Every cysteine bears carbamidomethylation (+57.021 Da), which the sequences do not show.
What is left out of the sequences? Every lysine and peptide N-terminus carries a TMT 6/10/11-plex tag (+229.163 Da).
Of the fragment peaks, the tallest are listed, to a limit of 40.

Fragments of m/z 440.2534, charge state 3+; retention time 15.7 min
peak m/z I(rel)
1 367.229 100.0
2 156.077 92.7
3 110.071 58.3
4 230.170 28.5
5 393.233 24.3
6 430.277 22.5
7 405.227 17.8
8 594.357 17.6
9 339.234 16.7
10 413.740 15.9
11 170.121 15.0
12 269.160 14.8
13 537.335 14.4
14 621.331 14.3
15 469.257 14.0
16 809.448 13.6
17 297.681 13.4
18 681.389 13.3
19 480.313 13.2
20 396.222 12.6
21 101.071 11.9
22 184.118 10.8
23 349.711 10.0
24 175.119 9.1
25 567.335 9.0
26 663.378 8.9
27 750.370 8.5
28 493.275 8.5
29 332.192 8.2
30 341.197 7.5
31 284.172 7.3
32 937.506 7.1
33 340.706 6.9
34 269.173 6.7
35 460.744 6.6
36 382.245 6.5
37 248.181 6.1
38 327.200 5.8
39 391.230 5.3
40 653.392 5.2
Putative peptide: HLGGSQQLLH, high, 99%
Molecular formula: C55[13C]4H96N17[15N]O16
Monoisotopic mass: 1317.7356 Da
Intensity explained: 79%
Organism: Homo sapiens
Fragment assignments: 367.229 -> b1, 156.077 -> y1, 110.071 -> Imm-H, 230.170 -> whole tag, 405.227 -> b6^2, 594.357 -> b4, 339.234 -> a1, 269.160 -> y2, 537.335 -> b3, 621.331 -> y5-NH3, 469.257 -> b7^2, 809.448 -> b6, 297.681 -> b4^2, 681.389 -> b5, 480.313 -> b2, 396.222 -> b6-H2O^2, 101.071 -> Imm-Q, 184.118 -> b1^2, 663.378 -> b5-H2O, 493.275 -> y4-NH3, 332.192 -> b5-H2O^2, 341.197 -> b5^2, 937.506 -> b7, 269.173 -> b3^2, 460.744 -> b7-NH3^2, 382.245 -> y3, 653.392 -> a5

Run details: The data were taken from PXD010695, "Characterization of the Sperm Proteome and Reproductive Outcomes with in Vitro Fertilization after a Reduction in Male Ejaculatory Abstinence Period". This sample is of Homo sapiens origin. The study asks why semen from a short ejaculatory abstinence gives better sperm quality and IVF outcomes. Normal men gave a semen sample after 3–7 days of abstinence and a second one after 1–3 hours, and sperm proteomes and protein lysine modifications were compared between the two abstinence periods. Conditions of this sample: material: sperm from semen; clinical group: normal. enzyme=trypsin. Precursors were fragmented using HCD; instrument: Orbitrap Fusion.